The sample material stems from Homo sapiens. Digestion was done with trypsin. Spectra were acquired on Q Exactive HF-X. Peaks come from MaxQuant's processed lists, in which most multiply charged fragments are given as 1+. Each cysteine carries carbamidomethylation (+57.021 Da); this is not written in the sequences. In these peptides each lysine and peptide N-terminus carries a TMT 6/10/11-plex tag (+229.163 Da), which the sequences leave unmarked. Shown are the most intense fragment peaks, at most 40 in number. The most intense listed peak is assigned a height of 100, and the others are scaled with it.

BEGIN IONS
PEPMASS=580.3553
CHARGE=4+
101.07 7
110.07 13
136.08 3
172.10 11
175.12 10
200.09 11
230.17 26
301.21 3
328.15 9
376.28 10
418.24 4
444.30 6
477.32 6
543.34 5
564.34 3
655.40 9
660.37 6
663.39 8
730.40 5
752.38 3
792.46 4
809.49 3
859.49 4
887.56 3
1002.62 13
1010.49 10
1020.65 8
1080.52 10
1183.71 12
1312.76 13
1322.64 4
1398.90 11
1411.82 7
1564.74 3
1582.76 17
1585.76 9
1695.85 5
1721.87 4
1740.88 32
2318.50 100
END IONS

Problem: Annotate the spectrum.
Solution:
* 376.28 = y1+
* 564.34 = y3+
* 887.56 = y6+
* 1398.90 = y9+
* 444.30 = b2+
* 655.40 = b4+
* 792.46 = b5+
* 101.07 = immonium Q
* 110.07 = immonium H
* 230.17 = whole tag

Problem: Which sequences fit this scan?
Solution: TIPNHQPGKPLLGMK (confidence 0.99)

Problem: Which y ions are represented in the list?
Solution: y1, y3, y6 and y9.

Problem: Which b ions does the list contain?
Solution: b2, b4 and b5.

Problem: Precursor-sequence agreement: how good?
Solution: Error in ppm: +0.4 (calculated m/z 580.3551).